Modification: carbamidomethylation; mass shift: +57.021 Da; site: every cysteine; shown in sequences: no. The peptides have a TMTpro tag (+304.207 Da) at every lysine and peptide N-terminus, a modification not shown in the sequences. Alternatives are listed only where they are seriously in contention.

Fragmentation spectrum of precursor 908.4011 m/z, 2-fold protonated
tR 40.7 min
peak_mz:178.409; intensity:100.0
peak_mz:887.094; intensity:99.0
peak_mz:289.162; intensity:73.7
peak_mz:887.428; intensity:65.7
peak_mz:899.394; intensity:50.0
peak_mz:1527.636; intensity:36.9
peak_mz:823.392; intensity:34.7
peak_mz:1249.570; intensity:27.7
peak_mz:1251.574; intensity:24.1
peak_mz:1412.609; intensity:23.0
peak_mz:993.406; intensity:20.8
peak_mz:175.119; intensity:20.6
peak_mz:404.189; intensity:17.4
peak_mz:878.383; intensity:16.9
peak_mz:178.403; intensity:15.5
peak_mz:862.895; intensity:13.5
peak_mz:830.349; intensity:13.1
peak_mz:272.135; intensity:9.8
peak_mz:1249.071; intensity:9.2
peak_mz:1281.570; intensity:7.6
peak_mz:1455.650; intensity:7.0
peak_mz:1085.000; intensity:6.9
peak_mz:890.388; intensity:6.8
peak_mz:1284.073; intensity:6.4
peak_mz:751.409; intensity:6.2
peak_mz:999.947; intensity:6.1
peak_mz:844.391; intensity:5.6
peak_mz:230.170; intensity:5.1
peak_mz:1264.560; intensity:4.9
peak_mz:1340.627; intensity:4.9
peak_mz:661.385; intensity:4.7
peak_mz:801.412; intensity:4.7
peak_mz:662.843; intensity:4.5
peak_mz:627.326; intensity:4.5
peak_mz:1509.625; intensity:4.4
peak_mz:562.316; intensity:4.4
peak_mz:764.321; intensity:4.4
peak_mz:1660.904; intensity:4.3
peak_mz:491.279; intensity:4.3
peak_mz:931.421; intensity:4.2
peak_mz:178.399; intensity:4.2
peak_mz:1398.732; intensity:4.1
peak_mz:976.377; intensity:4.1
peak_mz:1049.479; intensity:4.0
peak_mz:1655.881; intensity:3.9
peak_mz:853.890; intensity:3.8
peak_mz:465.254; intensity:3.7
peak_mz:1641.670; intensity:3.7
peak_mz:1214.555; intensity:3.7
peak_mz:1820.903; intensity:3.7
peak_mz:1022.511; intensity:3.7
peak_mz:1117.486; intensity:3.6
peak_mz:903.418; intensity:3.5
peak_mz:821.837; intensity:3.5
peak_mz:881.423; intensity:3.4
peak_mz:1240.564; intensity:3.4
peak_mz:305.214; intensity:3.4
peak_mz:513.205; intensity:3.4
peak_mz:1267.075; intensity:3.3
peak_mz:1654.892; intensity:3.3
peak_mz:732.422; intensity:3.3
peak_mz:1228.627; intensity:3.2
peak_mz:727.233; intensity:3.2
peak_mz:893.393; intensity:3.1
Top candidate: SFFDNISCDDNR plus a sodium ion in place of a proton (+21.982 Da), site not determined
Certainty: 0.40
Next best: something else (prob. 0.60)
Matched peaks:
peak_mz:178.409; intensity:100.0; assignment:?
peak_mz:887.094; intensity:99.0; assignment:?
peak_mz:289.162; intensity:73.7; assignment:y2+
peak_mz:887.428; intensity:65.7; assignment:?
peak_mz:899.394; intensity:50.0; assignment:precursor-H2O++
peak_mz:1527.636; intensity:36.9; assignment:b10+
peak_mz:823.392; intensity:34.7; assignment:b4+
peak_mz:1249.570; intensity:27.7; assignment:?
peak_mz:1251.574; intensity:24.1; assignment:?
peak_mz:1412.609; intensity:23.0; assignment:b9+
peak_mz:993.406; intensity:20.8; assignment:y8+
peak_mz:175.119; intensity:20.6; assignment:y1+
peak_mz:404.189; intensity:17.4; assignment:y3+
peak_mz:878.383; intensity:16.9; assignment:?
peak_mz:178.403; intensity:15.5; assignment:?
peak_mz:862.895; intensity:13.5; assignment:?
peak_mz:830.349; intensity:13.1; assignment:?
peak_mz:272.135; intensity:9.8; assignment:y2-NH3+
peak_mz:1249.071; intensity:9.2; assignment:?
peak_mz:1281.570; intensity:7.6; assignment:?
peak_mz:1455.650; intensity:7.0; assignment:?
peak_mz:1085.000; intensity:6.9; assignment:?
peak_mz:890.388; intensity:6.8; assignment:?
peak_mz:1284.073; intensity:6.4; assignment:?
peak_mz:751.409; intensity:6.2; assignment:?
peak_mz:999.947; intensity:6.1; assignment:?
peak_mz:844.391; intensity:5.6; assignment:?
peak_mz:230.170; intensity:5.1; assignment:?
peak_mz:1264.560; intensity:4.9; assignment:?
peak_mz:1340.627; intensity:4.9; assignment:?
peak_mz:661.385; intensity:4.7; assignment:?
peak_mz:801.412; intensity:4.7; assignment:?
peak_mz:662.843; intensity:4.5; assignment:?
peak_mz:627.326; intensity:4.5; assignment:?
peak_mz:1509.625; intensity:4.4; assignment:b10-H2O+
peak_mz:562.316; intensity:4.4; assignment:?
peak_mz:764.321; intensity:4.4; assignment:?
peak_mz:1660.904; intensity:4.3; assignment:?
peak_mz:491.279; intensity:4.3; assignment:?
peak_mz:931.421; intensity:4.2; assignment:?
peak_mz:178.399; intensity:4.2; assignment:?
peak_mz:1398.732; intensity:4.1; assignment:?
peak_mz:976.377; intensity:4.1; assignment:y8-NH3+
peak_mz:1049.479; intensity:4.0; assignment:?
peak_mz:1655.881; intensity:3.9; assignment:?
peak_mz:853.890; intensity:3.8; assignment:?
peak_mz:465.254; intensity:3.7; assignment:?
peak_mz:1641.670; intensity:3.7; assignment:b11+
peak_mz:1214.555; intensity:3.7; assignment:?
peak_mz:1820.903; intensity:3.7; assignment:?
peak_mz:1022.511; intensity:3.7; assignment:?
peak_mz:1117.486; intensity:3.6; assignment:?
peak_mz:903.418; intensity:3.5; assignment:?
peak_mz:821.837; intensity:3.5; assignment:?
peak_mz:881.423; intensity:3.4; assignment:?
peak_mz:1240.564; intensity:3.4; assignment:?
peak_mz:305.214; intensity:3.4; assignment:intact tag
peak_mz:513.205; intensity:3.4; assignment:?
peak_mz:1267.075; intensity:3.3; assignment:?
peak_mz:1654.892; intensity:3.3; assignment:?
peak_mz:732.422; intensity:3.3; assignment:?
peak_mz:1228.627; intensity:3.2; assignment:?
peak_mz:727.233; intensity:3.2; assignment:?
peak_mz:893.393; intensity:3.1; assignment:?

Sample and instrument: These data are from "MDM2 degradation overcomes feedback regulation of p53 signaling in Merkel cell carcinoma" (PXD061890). Sample species: Homo sapiens. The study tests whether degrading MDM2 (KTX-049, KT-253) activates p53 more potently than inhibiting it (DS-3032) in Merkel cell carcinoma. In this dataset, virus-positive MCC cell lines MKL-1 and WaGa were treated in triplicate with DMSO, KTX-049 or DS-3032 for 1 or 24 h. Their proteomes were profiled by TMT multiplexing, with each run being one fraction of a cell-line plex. Cells lysed in 8 M urea/EPPS, reduced (TCEP), alkylated (iodoacetamide), methanol-chloroform precipitated, trypsin digested, TMT labelled and fractionated; analysed on Orbitrap Fusion Lumos. Proteins were subjected to digestion with trypsin. Measured on Orbitrap Fusion Lumos (HCD).